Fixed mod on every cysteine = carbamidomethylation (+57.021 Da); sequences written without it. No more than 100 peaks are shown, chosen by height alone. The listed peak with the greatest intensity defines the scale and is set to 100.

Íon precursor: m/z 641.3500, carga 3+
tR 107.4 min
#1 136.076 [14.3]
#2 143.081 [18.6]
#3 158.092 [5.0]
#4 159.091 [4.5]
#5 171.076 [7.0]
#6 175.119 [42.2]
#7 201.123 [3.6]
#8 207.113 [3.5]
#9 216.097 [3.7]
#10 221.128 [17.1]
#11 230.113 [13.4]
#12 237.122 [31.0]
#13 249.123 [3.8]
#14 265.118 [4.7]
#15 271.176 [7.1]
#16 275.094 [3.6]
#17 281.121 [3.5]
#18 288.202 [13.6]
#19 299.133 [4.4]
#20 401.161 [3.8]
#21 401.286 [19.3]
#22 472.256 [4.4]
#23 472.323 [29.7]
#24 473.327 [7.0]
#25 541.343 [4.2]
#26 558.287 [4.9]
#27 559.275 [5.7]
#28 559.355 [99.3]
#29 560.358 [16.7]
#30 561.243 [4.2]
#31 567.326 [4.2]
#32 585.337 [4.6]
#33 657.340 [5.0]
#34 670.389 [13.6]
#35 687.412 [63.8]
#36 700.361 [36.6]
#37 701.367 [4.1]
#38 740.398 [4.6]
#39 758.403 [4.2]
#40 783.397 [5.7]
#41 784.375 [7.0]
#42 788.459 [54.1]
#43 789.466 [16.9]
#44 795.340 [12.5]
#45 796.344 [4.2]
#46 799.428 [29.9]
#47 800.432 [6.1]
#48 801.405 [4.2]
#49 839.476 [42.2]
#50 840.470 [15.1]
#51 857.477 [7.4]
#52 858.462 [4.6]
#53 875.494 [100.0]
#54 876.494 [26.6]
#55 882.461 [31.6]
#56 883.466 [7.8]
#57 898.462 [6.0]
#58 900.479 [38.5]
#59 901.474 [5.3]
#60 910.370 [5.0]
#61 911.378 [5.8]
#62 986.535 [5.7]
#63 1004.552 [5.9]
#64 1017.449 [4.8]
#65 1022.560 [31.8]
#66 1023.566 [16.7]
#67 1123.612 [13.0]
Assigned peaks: 175.119 (y1); 288.202 (y2); 401.286 (y3); 472.323 (y4); 559.355 (y5); 687.412 (y6); 788.459 (y7); 875.494 (y8); 1022.560 (y9); 1123.612 (y10); 143.081 (b2); 230.113 (b3); 585.337 (b6); 700.361 (b7); 799.428 (b8); 900.479 (b9); 158.092 (y1-NH3); 271.176 (y2-NH3); 541.343 (y5-H2O); 670.389 (y6-NH3); 857.477 (y8-H2O); 858.462 (y8-NH3); 1004.552 (y9-H2O); 567.326 (b6-H2O); 882.461 (b9-H2O); 559.275 (b11-NH3++); 201.123 (VT internal); 216.097 (QS internal); 221.128 (TF-CO internal); 249.123 (TF internal); 473.327 (y4 iso1); 560.358 (y5 iso1); 701.367 (b7 iso1); 789.466 (y7 iso1); 800.432 (b8 iso1); 876.494 (y8 iso1); 883.466 (b9-H2O iso1); 1023.566 (y9 iso1)
Hits: {"AASNKLDVTFSTQSALLR": "99%"}
Elemental formula: C83H140N24O28
Calculated mass: 1921.0269 Da
Precursor mass error: +0.7 ppm
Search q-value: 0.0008
Precursor neutral mass: 1921.028 Da
Peptide ends: one end was not made by the enzyme

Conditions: The protease here was trypsin. MS instrument: Q Exactive Plus.